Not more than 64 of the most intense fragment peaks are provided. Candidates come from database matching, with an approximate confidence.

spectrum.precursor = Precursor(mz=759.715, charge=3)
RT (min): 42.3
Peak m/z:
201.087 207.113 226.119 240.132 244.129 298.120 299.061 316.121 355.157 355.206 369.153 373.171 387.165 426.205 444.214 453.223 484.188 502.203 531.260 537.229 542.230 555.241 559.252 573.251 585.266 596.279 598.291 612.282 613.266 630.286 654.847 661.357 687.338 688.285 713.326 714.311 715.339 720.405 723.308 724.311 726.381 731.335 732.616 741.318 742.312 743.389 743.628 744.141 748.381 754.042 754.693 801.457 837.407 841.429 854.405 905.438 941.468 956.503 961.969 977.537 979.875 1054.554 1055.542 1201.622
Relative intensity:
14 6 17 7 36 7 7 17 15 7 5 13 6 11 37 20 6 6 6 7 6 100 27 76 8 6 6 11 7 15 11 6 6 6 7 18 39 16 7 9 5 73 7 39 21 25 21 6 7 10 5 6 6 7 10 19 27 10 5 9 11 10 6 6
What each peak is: y3 = 355.206; y6 = 726.381; y8 = 941.468; y9 = 1054.554; y10 = 1201.622; b16 2+ = 961.969; y7-NH3 = 837.407; a2 = 207.113; parent-NH3 3+ = 754.042
Interpretation: YANERDKAQFLSQELEHAK
Match confidence: fairly confident
PTMs: none
Bond coverage: 5 of 18
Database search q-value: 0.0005
Protein match: Filamin A-interacting protein 1-like (Filip1l, Q6P6L0)
Protein positions: 661-679
Precursor neutral mass: 2276.123 Da
Residues whose order the peaks leave open: Y1-Q9, S12-Q13, E14-E16, H17-K19

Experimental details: The sample comes from Mus musculus. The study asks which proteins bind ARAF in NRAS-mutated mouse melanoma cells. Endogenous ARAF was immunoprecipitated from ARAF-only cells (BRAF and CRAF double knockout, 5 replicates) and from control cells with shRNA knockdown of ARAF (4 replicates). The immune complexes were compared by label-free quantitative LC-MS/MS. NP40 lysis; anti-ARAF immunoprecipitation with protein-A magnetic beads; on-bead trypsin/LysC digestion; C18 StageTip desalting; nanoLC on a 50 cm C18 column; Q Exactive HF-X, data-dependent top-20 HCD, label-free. Recorded for this sample: strain: NRAS-mutated mouse melanoma cells; material: cultured melanoma cells; medium: HAM F-12 with 10% fetal bovine serum; extract: anti-ARAF immunoprecipitation, on-bead tryptic digest. Proteins were digested with trypsin. These are HCD spectra acquired on Q Exactive HF-X.